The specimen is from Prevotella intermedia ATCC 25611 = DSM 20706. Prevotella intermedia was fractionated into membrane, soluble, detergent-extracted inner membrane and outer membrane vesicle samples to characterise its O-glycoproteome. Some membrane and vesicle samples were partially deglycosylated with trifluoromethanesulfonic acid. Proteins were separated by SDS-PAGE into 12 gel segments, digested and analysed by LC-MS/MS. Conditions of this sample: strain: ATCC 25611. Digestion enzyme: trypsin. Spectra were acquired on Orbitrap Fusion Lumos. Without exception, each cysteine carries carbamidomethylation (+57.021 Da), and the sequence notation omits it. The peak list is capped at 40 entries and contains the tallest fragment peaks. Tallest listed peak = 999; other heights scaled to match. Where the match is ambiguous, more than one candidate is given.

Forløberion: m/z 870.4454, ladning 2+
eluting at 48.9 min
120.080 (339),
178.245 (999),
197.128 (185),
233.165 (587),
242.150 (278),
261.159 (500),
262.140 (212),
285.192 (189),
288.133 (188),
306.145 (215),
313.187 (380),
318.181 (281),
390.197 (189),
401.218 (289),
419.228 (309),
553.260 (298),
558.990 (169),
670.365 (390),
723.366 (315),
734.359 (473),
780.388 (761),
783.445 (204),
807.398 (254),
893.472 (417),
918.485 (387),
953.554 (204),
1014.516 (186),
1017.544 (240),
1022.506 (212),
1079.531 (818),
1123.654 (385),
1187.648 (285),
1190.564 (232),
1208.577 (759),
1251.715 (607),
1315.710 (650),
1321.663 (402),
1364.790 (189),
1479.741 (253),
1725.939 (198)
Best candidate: LFGTIEGELGGIYQDK
Certainty: 99%
PTMs: none
Chemical formula: C79H122N18O26
Calculated mass: 1738.8778 Da
Mass error: -0.9 ppm
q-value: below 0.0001
Residues the ladder does not order: L1-F2, G11-I12, D15-K16
Fragment matches:
120.080: imm(F)
233.165: a2
261.159: b2
262.140: y2
288.133: internal FGT-H2O
306.145: internal FGT
318.181: b3
390.197: y3
401.218: b4-H2O
419.228: b4
553.260: y4
723.366: y6
780.388: y7
893.472: y8
1022.506: y9
1079.531: y10
1190.564: y11-H2O
1208.577: y11
1321.663: y12
1479.741: y14
Probably co-isolated: LGAAIGAGLVAIGAGM[+15.9949]GIGR (2+, m/z 870.99): b3 242.150, b4 313.187, y8 734.359, y10 918.485, y11 1017.544, y13 1187.648, y15 1315.710